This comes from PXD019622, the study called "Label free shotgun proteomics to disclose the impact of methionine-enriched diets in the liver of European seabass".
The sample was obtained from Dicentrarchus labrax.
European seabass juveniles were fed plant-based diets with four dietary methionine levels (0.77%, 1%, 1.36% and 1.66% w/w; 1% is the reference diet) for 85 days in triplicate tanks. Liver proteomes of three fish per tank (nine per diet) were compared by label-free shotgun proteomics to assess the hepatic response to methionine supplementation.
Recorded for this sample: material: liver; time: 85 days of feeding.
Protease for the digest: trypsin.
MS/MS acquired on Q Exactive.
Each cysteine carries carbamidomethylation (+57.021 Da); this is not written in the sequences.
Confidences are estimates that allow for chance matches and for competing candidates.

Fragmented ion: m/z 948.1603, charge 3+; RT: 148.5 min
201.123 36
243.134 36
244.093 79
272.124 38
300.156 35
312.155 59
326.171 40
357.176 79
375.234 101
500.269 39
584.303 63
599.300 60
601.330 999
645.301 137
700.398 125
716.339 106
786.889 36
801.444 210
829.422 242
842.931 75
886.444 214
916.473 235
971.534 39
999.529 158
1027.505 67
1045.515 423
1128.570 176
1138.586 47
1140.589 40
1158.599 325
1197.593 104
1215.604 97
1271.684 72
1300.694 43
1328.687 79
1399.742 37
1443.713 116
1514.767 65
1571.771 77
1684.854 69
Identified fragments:
375.234	y3 +SIR
601.330	y5 +PE
700.398	y6 +V
801.444	y7 +T
916.473	y8 +D
1045.515	y9 +E
1158.599	y10 +I
1271.684	y11 +L
1399.742	y12 +Q
1514.767	y13 +D
645.301	b5
716.339	b6 +A
829.422	b7 +L
886.444	b8 +G
999.529	b9 +L
500.269	b9 2+
1128.570	b10 +E
1215.604	b11 +S
1328.687	b12 +I
1443.713	b13 +D
1571.771	b14 +Q
1684.854	b15 +L
842.931	b15 2+
584.303	y5-NH3
1027.505	y9-H2O
1140.589	y10-H2O
1197.593	b11-H2O
599.300	b11-H2O 2+
971.534	a9
1300.694	a12
201.123	internal SI
243.134	internal LE
244.093	internal DQ
300.156	internal LDA
326.171	internal VPE
357.176	internal IDQ
Hits:
  REMLDALGLESIDQLIEDTVPESIR - 90%
PTMs: none | Monoisotopic mass: 2841.4430 Da | Precursor error: +5.7 ppm | Share of listed intensity explained: 96% | Bond coverage: 17 of 24 | Organism: Dicentrarchus labrax | Stretches of unproven order: R1-D5, P21-E22, S23-R25